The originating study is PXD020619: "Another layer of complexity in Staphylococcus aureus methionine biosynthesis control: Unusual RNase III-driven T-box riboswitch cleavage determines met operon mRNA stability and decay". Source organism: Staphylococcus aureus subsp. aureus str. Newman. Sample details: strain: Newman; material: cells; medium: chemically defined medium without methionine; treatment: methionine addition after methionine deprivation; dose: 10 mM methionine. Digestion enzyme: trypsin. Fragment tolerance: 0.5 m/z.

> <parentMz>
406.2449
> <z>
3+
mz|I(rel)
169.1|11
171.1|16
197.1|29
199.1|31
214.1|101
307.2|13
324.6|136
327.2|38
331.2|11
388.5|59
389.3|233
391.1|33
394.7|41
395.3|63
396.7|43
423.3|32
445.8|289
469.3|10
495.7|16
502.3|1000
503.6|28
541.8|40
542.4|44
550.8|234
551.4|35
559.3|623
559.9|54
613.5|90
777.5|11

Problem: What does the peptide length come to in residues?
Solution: Peptide length = 10 residues.

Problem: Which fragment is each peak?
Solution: y5++ (324.6) | y6 (777.5) | y6++ (389.3) | y7++ (445.8) | y8++ (502.3) | y9++ (559.3) | b2 (214.1) | b3 (327.2) | b2-NH3 (197.1) | b4-NH3 (423.3) | y9-H2O++ or y9-NH3++ (550.8)

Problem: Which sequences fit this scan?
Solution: {"VNLIEMR[Label:13C(6)15N(4)]PVK[Label:13C(6)15N(2)]": "99%"}

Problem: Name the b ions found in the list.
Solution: b2 and b3.

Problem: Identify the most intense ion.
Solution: m/z 502.3, ion y8++, the last 8 residues (LIEMRPVK), charge 2+.

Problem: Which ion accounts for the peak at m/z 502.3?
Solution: m/z 502.3 is identified as y8++, representing the last 8 residues (LIEMRPVK), charge 2+.